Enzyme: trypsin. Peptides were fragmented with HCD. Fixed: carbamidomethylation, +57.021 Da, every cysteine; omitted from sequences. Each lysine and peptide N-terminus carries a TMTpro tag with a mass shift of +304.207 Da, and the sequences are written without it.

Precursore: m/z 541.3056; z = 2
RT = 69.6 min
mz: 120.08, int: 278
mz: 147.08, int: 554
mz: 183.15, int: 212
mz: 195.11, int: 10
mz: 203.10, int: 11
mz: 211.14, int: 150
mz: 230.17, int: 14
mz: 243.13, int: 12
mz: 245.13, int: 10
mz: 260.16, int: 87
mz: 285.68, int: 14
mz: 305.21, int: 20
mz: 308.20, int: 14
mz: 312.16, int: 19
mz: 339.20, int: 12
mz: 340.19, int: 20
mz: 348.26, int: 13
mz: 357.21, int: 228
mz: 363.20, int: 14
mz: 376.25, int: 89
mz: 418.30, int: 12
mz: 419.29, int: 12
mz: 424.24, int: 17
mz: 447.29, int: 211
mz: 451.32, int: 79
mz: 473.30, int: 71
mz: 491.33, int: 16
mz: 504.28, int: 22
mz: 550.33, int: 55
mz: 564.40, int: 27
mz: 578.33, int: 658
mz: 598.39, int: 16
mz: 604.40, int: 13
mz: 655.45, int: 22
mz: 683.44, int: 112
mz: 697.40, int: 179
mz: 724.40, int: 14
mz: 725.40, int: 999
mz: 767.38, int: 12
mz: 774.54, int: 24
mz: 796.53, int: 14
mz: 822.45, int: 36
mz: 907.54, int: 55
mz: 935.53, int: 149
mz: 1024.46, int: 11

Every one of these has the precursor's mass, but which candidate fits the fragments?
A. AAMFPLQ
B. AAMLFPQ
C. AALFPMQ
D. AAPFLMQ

A. The counts of b and y ions that match are 10 for A, 6 for B, 4 for C and 4 for D.

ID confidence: 0.99
Annotation: 725.40 b4, 578.33 b3, 147.08 y1, 120.08 imm. F, 357.21 y3, 183.15 internal-PL-CO, 447.29 b2, 697.40 a4, 211.14 internal-PL, 935.53 b6, 376.25 b1, 260.16 y2, 550.33 a3, 907.54 a6, 822.45 b5, 504.28 y4, 305.21 tag ion, 340.19 y3-NH3, 348.26 a1, 339.20 y3-H2O, 419.29 a2, 243.13 y2-NH3, 245.13 internal-FP